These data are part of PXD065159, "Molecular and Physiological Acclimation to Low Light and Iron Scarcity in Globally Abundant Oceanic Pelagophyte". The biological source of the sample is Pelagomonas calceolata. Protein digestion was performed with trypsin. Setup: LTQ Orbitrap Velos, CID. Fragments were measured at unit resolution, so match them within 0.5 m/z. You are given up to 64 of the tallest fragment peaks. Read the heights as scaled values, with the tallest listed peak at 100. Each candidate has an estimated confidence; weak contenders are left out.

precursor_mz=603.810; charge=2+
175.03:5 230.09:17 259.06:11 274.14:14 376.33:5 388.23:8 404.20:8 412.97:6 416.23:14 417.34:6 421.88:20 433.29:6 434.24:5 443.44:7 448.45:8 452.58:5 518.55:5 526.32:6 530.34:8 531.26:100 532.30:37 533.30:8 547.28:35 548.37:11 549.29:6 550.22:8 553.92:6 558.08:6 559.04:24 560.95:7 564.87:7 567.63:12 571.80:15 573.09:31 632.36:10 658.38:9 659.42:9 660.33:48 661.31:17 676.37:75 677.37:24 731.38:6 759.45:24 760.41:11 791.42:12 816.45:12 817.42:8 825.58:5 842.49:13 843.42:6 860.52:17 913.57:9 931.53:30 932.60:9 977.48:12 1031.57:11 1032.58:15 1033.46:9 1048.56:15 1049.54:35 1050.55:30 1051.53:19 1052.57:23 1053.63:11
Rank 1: [+229.1629]-GEDEVTATR, 0.99
Elemental formula: C46[13C]4H84N13[15N]O20
Theoretical neutral mass: 1205.6091 Da
Share of listed intensity explained: 57%
Order not shown by the fragments: G1-E2
Ion assignments:
175.03	y1
274.14	y5²⁺
388.23	a2
416.23	b2
530.34	y5-NH3
531.26	b3
532.30	b3 M+1
547.28	y5
548.37	y5 M+1
632.36	a4
658.38	y6-H2O
660.33	b4
661.31	b4 M+1
676.37	y6
677.37	y6 M+1
731.38	a5
759.45	b5
760.41	b5 M+1
791.42	y7
842.49	b6-H2O
843.42	b6-H2O M+1
860.52	b6
913.57	b7-H2O
931.53	b7
932.60	b7 M+1
1032.58	b8
1033.46	b8 M+1